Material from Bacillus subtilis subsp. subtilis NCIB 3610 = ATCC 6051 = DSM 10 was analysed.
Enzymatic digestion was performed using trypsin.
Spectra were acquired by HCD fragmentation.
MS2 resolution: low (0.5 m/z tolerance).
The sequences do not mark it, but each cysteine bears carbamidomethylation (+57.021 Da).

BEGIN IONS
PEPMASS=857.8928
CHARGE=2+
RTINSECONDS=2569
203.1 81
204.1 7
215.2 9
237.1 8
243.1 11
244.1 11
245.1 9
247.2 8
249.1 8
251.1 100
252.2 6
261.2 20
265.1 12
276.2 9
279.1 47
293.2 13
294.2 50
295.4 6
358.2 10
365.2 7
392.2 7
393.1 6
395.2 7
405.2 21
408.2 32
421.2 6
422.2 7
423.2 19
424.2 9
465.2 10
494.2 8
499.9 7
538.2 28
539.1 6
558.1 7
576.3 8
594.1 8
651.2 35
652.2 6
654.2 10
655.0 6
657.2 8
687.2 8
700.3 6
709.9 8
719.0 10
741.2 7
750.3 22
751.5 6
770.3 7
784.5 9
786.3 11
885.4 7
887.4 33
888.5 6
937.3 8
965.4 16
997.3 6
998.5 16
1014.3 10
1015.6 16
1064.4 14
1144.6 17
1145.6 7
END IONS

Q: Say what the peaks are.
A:
294.2	y2
423.2	y3
538.2	y4
651.2	y5
750.3	y6
887.4	y7
1015.6	y8
1144.6	y9
719.0	y11²⁺
784.5	y12²⁺
279.1	b2
408.2	b3
700.3	b5
965.4	b7
1064.4	b8
276.2	y2-H2O
405.2	y3-H2O
998.5	y8-NH3
709.9	y11-H2O²⁺
251.1	a2
937.3	a7
539.1	y4 isotope
652.2	y5 isotope
751.5	y6 isotope
888.5	y7 isotope
1145.6	y9 isotope

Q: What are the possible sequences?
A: FMEYEQHVIDEFK [very strong, 99%]

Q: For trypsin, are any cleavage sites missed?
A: Zero.

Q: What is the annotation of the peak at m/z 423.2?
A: It is y3 at m/z 423.2: the last 3 residues (EFK), charge 1+.

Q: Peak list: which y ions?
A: y2, y3, y4, y5, y6, y7, y8, y9, y11 and y12.

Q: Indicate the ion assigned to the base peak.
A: m/z 251.1 = a2; the first 2 residues (FM), charge 1+, minus CO.